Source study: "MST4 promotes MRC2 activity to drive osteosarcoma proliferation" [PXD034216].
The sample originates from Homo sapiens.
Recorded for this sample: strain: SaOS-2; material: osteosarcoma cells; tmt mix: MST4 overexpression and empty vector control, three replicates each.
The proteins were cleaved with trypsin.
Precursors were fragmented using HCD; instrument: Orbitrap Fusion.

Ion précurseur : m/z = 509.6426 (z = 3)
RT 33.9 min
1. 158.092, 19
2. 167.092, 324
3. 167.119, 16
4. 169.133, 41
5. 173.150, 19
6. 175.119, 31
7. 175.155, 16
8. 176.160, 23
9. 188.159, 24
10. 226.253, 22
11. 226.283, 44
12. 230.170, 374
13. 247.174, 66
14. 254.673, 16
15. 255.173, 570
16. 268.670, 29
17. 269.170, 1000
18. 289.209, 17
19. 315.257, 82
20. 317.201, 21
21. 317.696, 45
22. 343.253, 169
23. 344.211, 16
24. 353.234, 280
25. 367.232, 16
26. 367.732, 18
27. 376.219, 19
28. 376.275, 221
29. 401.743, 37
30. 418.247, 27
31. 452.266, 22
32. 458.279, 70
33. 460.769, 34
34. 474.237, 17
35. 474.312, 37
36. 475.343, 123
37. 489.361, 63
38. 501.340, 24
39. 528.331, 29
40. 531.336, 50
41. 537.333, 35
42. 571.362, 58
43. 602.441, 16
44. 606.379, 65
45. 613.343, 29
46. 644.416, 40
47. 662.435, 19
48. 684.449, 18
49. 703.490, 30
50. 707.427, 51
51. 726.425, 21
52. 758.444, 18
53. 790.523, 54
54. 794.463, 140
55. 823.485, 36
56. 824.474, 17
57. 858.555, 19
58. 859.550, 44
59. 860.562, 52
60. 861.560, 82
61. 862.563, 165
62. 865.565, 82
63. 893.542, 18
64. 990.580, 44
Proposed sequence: [+229.1629]-IH[+57.0215]PVSTMVK[+229.1629]
ID confidence: very likely, 90%
Runners-up: none in contention
Mods: a TMT 6/10/11-plex tag on the N-terminus, carbamidomethylation on H2 and a TMT 6/10/11-plex tag on K9
Molecular formula: C63[13C]8H121N15[15N]2O17S
Observed mass: 1525.906 Da
Peaks accounted for:
1. 158.092, 19 [?]
2. 167.092, 324 [?]
3. 167.119, 16 [?]
4. 169.133, 41 [?]
5. 173.150, 19 [?]
6. 175.119, 31 [?]
7. 175.155, 16 [?]
8. 176.160, 23 [?]
9. 188.159, 24 [?]
10. 226.253, 22 [?]
11. 226.283, 44 [?]
12. 230.170, 374 [intact tag]
13. 247.174, 66 [?]
14. 254.673, 16 [?]
15. 255.173, 570 [?]
16. 268.670, 29 [?]
17. 269.170, 1000 [b2 2+]
18. 289.209, 17 [?]
19. 315.257, 82 [a1]
20. 317.201, 21 [?]
21. 317.696, 45 [b3 2+]
22. 343.253, 169 [b1]
23. 344.211, 16 [?]
24. 353.234, 280 [?]
25. 367.232, 16 [b4 2+]
26. 367.732, 18 [?]
27. 376.219, 19 [?]
28. 376.275, 221 [y1]
29. 401.743, 37 [b5-H2O 2+]
30. 418.247, 27 [?]
31. 452.266, 22 [b6-H2O 2+]
32. 458.279, 70 [?]
33. 460.769, 34 [?]
34. 474.237, 17 [?]
35. 474.312, 37 [?]
36. 475.343, 123 [y2]
37. 489.361, 63 [?]
38. 501.340, 24 [?]
39. 528.331, 29 [?]
40. 531.336, 50 [?]
41. 537.333, 35 [b2]
42. 571.362, 58 [?]
43. 602.441, 16 [?]
44. 606.379, 65 [y3]
45. 613.343, 29 [?]
46. 644.416, 40 [?]
47. 662.435, 19 [?]
48. 684.449, 18 [?]
49. 703.490, 30 [?]
50. 707.427, 51 [y4]
51. 726.425, 21 [?]
52. 758.444, 18 [?]
53. 790.523, 54 [?]
54. 794.463, 140 [y5]
55. 823.485, 36 [?]
56. 824.474, 17 [?]
57. 858.555, 19 [?]
58. 859.550, 44 [?]
59. 860.562, 52 [?]
60. 861.560, 82 [?]
61. 862.563, 165 [?]
62. 865.565, 82 [?]
63. 893.542, 18 [?]
64. 990.580, 44 [y7]